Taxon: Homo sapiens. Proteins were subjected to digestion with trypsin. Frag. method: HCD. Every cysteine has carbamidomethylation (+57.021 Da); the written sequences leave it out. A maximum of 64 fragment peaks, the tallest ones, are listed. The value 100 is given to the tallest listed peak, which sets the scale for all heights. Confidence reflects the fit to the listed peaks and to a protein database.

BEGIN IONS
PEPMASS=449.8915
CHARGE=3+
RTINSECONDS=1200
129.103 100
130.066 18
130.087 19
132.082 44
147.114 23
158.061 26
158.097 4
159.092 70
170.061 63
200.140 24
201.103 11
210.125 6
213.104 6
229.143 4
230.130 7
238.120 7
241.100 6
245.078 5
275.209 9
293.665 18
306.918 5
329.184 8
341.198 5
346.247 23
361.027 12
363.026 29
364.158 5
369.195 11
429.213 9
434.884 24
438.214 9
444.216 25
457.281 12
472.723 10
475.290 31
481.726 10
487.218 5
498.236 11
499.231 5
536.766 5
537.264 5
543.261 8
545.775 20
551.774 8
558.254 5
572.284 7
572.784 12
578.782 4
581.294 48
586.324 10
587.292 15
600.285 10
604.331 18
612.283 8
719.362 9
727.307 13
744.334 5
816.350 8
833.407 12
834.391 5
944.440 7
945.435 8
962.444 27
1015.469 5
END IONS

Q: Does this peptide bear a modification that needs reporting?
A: Modifications to report: none.

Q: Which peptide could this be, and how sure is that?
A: WAKENDEEAKK (confident)

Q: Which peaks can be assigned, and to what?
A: y1-H2O = 129.103, y1-NH3 = 130.087, y1 = 147.114, immonium W = 159.092, int(AK) = 200.140, y4-H2O++ = 229.143, a2 = 230.130, int(DE) = 245.078, y2 = 275.209, y5-H2O++ = 293.665, int(AKE) = 329.184, y3 = 346.247, b6-NH3++ = 364.158, b3-NH3 = 369.195, prec-NH3+++ = 444.216, y4-H2O = 457.281, y8-H2O++ = 472.723, y4 = 475.290, y8++ = 481.726, int(KEND) = 487.218, b4-NH3 = 498.236, y9-H2O++ = 536.766, y9-NH3++ = 537.264, y9++ = 545.775, y10-H2O++ = 572.284, y10-NH3++ = 572.784, y10++ = 581.294, y5-H2O = 586.324, y5 = 604.331, b5-NH3 = 612.283, y6 = 719.362, b6-NH3 = 727.307, b6 = 744.334, y7 = 833.407, y8-H2O = 944.440, y8 = 962.444

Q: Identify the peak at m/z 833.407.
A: m/z 833.407, ion y7, the last 7 residues (NDEEAKK), charge 1+.